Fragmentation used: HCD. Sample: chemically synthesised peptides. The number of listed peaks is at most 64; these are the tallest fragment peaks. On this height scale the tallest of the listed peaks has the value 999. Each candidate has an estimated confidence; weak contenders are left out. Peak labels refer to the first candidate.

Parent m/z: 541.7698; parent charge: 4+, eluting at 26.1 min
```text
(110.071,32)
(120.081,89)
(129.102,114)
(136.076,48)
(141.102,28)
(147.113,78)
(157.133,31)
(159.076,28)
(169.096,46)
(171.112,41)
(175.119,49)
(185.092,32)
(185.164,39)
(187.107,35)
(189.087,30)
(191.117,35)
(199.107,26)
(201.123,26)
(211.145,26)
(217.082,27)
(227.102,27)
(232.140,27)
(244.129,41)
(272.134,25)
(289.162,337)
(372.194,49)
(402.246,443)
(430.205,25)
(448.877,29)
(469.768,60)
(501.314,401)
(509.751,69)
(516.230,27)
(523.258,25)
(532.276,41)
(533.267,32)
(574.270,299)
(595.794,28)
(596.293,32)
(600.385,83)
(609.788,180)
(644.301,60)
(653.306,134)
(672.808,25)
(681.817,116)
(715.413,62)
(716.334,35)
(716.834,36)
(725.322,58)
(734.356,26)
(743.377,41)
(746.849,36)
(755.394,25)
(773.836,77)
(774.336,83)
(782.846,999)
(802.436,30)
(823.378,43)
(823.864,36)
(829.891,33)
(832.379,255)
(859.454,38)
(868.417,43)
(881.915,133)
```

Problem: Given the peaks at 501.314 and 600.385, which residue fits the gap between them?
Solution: Gap 99.071: valine (V), residue mass 99.068.

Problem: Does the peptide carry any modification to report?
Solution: The answer is no.

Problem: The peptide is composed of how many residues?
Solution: The peptide has 21 residues.

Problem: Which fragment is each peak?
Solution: 159.076 is internal AS; 171.112 is internal LG; 175.119 is y1; 189.087 is internal ST; 201.123 is internal SL; 232.140 is y2; 272.134 is y3-NH3; 289.162 is y3; 372.194 is b6 2+; 402.246 is y4; 501.314 is y5; 509.751 is b9 2+; 574.270 is b10 2+; 600.385 is y6; 609.788 is b11 2+; 644.301 is b12-H2O 2+; 653.306 is b12 2+; 672.808 is b13-H2O 2+; 681.817 is b13 2+; 715.413 is y7; 716.334 is b14-H2O 2+; 716.834 is b14-H2O 2+ iso1; 725.322 is b14 2+; 743.377 is b6; 773.836 is b15-H2O 2+; 774.336 is b15-NH3 2+; 782.846 is b15 2+; 802.436 is y8; 823.378 is b16-H2O 2+; 823.864 is b16-NH3 2+; 832.379 is b16 2+; 859.454 is y9; 881.915 is b17 2+

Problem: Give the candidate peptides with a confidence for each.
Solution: RRDSLDSSTEASGSDVVLGGR
Conf.: almost certain

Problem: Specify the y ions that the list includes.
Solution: y1, y2, y3, y4, y5, y6, y7, y8 and y9.

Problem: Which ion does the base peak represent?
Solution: For m/z 782.846, the assignment is b15 2+: the first 15 residues (RRDSLDSSTEASGSD), charge 2+.

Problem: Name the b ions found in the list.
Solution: b6, b9, b10, b11, b12, b13, b14, b15, b16 and b17.